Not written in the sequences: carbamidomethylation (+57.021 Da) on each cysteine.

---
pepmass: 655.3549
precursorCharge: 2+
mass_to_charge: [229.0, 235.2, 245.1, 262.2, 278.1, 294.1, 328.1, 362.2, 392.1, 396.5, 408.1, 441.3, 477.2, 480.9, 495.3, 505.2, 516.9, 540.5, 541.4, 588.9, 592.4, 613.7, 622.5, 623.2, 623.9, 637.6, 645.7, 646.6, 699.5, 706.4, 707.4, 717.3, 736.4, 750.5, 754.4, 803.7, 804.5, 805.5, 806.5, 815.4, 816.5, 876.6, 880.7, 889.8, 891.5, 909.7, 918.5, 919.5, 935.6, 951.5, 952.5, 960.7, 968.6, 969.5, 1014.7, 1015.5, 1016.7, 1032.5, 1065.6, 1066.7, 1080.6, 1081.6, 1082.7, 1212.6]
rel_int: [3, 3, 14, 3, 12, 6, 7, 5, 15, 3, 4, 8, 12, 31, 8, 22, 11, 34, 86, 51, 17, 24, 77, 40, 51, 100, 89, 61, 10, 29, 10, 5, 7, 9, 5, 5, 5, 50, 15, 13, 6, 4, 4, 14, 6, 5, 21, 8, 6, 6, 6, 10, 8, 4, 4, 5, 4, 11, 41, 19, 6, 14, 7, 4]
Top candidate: PM(ox)FIVNTNVPR(+6)
Reliability: 99%
Modifications: oxidation on M2 and a heavy SILAC label on R11; Monoisotopic mass: 1308.6956 Da; Precursor mass error: -0.2 ppm; Bond coverage: 7 of 10; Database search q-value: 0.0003; Protein: Macrophage migration inhibitory factor (MIF, P14174); Location: 2-12; Observed mass: 1308.695 Da
Identified fragments:
| m/z | ion |
|---|---|
| 805.5 | y7 |
| 1065.6 | y9 |
| 706.4 | y6 |
| 505.2 | b4 |
| 918.5 | y8 |
| 1066.7 | y9 13C |
| 592.4 | y5 |
| 806.5 | y7 13C |
| 392.1 | b3 |
| 245.1 | b2 |
| 278.1 | y2 |
| 477.2 | a4 |
| 1032.5 | b9 |
| 707.4 | y6 13C |
| 919.5 | y8 13C |
| 1015.5 | b9-NH3 |
| 1212.6 | y10 |

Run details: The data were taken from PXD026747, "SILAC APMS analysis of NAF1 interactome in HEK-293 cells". The biological source of the sample is Homo sapiens. The digestion used trypsin. The measurements were made on LTQ Orbitrap Elite. The fragment scans are low resolution (about ±0.5 m/z).